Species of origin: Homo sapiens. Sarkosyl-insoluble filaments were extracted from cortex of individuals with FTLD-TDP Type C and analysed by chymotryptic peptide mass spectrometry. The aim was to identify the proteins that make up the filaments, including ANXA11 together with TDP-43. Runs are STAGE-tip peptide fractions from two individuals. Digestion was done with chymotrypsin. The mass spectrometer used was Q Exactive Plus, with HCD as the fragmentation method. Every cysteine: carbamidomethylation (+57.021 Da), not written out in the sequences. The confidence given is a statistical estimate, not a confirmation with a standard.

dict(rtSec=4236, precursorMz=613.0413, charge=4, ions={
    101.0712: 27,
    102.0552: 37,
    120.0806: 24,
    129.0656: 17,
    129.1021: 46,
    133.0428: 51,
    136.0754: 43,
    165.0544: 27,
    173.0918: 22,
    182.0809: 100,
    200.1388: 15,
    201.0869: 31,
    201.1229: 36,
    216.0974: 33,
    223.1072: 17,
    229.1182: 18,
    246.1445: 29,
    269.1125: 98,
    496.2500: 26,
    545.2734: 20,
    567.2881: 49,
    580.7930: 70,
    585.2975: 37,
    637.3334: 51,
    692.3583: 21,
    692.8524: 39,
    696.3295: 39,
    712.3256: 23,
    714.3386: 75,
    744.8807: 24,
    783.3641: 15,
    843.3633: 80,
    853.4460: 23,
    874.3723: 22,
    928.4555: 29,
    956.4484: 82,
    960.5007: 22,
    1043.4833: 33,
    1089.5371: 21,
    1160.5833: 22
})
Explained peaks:
714.3386	b6
580.7930	y10^2+
637.3334	y11^2+
133.0428	imm C(cam)
567.2881	b5-H2O
692.8524	y12-NH3^2+
696.3295	b6-H2O
585.2975	b5
102.0552	a1
216.0974	int(SQ)
201.0869	int(AE)
246.1445	y2
101.0712	imm Q
496.2500	b4-H2O
744.8807	y13^2+
173.0918	int(AE-CO)
874.3723	b7
960.5007	y8
1160.5833	y10
692.3583	y12-H2O^2+
1089.5371	y9
545.2734	y9^2+
229.1182	y2-NH3
200.1388	int(KA)
Suggested sequence: EDRIAECSSQLAEEEEKAKNL (90%)
Modified residues: only the fixed ones
Molecular formula: C99H165N29O41S
Precursor mass error: -3.2 ppm
Intensity explained: 54%
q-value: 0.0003
Organism: Homo sapiens
Measured neutral mass: 2448.136 Da
Cleavage: one end was not made by the enzyme